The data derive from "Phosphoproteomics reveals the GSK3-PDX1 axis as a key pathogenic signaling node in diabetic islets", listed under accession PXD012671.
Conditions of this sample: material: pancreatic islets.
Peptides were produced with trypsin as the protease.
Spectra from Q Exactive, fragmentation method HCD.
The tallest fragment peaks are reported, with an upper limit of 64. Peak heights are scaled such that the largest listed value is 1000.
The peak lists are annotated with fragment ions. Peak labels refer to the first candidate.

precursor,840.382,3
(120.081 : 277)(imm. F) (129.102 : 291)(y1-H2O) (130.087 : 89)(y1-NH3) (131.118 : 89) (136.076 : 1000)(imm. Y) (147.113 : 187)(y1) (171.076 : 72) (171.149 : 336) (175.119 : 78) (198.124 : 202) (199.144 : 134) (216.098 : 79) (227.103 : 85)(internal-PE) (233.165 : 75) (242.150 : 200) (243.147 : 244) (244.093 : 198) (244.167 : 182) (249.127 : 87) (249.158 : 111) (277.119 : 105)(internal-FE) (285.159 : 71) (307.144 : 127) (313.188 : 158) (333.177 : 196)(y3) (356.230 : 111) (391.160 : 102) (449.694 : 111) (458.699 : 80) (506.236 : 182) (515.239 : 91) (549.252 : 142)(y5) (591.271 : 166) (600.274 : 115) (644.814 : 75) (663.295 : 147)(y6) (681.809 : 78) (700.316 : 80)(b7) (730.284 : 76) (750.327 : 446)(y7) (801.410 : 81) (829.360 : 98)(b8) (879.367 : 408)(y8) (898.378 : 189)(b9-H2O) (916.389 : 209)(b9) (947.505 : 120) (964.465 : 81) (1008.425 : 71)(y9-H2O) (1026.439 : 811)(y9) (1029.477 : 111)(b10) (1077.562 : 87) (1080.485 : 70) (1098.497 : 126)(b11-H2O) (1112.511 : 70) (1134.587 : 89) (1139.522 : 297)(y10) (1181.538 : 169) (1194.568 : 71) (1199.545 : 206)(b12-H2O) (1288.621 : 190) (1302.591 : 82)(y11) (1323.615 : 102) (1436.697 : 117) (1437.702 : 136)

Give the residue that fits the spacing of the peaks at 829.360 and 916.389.
The gap is 87.029, which matches serine (S), residue mass 87.032.

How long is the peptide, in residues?
It contains 23 residues.

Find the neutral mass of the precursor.
2518.124 Da, obtained as 3 × (m/z − 1.00728).

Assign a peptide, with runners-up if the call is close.
VPESTGEESLSTYIFESNSEGEK
Probability: 0.99
Close rivals: n/a

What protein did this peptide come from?
DCC-interacting protein 13-beta (APPL2, Q8NEU8, Homo sapiens), residues 582 to 604 (shared; other genes: 1).